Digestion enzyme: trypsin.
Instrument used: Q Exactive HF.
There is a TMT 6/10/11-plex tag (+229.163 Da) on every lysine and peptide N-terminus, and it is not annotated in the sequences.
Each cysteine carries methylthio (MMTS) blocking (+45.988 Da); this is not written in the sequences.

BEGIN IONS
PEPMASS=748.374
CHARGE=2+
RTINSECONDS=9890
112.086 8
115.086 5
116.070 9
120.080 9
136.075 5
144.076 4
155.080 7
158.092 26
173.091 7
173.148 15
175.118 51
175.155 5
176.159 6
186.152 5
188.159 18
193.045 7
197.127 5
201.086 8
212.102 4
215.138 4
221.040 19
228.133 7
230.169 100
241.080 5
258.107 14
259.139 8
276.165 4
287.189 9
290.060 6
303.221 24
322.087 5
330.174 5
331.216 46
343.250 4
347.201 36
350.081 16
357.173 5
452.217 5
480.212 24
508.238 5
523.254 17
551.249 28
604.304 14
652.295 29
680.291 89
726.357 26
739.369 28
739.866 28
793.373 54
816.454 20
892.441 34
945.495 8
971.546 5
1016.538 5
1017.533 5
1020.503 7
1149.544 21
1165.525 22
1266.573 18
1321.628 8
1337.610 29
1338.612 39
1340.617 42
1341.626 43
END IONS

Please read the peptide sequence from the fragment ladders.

The neutral mass is 1494.733 Da for the 2+ precursor at m/z 748.374.

Beginning at water plus a proton (19.018), read the y ions from the C-terminus:
y1 175.118: +156.100 = R
y2 276.165: +101.047 = T
y3 347.201: +71.036 = A
y5 604.304: +257.103 = a gap that fits A + W, or E + Q (order open)
y7 816.454: +212.150 = a gap that fits L/I + V (order open)
y8 945.495: +129.041 = E
y9 1016.538: +71.043 = A
y10 1165.525: +148.987 = C(+45.99)
Subtract the last y ion from the whole peptide (MH+): 330.22 = T with the terminal +229.16

b ladder (N-terminus first), start = proton (1.007):
b1 331.216: +330.209 = T with the terminal +229.16
b2 480.212: +148.996 = C(+45.99)
b3 551.249: +71.037 = A
b4 680.291: +129.042 = E
b5 793.373: +113.082 = L/I
b6 892.441: +99.068 = V
b7 1020.503: +128.062 = Q
b8 1149.544: +129.041 = E
b10 1321.628: +172.084 = a gap that fits A + T (order open)
From the end of the b ladder to the whole peptide (MH+, less water): 156.10 = R

Answer: the peptide is TCAELVQEATR, with calculated mass 1494.737 Da. Telling L from I takes more than these masses.

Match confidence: 0.99
Annotation:
175.118	y1
276.165	y2
347.201	y3
604.304	y5
816.454	y7
945.495	y8
1016.538	y9
1165.525	y10
331.216	b1
480.212	b2
551.249	b3
680.291	b4
793.373	b5
892.441	b6
1020.503	b7
1149.544	b8
1321.628	b10
158.092	y1-NH3
259.139	y2-NH3
330.174	y3-NH3
303.221	a1
452.217	a2
523.254	a3
652.295	a4
739.369	p-H2O++
739.866	p-NH3++
155.080	int(AT-H2O)
173.091	int(AT)
193.045	int(CA-CO)
201.086	int(AE)
221.040	int(CA)
228.133	int(VQ)
258.107	int(QE)
350.081	int(CAE)
357.173	int(VQE)
112.086	imm. R-NH3
230.169	intact tag
1017.533	y9 isotope